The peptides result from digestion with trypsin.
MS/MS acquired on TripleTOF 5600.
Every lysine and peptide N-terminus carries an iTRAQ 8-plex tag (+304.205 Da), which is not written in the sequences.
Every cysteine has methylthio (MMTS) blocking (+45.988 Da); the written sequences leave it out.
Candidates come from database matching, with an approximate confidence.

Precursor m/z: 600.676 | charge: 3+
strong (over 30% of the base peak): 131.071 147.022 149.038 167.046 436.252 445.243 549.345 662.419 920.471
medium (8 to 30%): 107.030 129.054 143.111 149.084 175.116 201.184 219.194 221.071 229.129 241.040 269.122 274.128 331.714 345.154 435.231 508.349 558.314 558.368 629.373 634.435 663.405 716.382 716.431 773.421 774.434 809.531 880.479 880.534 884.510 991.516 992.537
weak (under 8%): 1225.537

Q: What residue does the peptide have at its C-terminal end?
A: Arginine, written R.

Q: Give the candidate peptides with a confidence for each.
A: MILFAFGSALAQAR
Certainty: very strong

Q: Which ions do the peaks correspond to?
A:
y1 175.116
y2-NH3 229.129
b1 436.252
y4 445.243
b2 549.345
y6 629.373
a3 634.435
b3 662.419
y8 773.421
b5 880.534
y10 991.516

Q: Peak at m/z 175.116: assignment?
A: The peak at m/z 175.116 is assigned to y1, which represents the last residue (R), charge 1+.

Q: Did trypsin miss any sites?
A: None present.

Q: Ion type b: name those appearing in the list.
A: b1, b2, b3 and b5.

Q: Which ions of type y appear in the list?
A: y1, y4, y6, y8 and y10.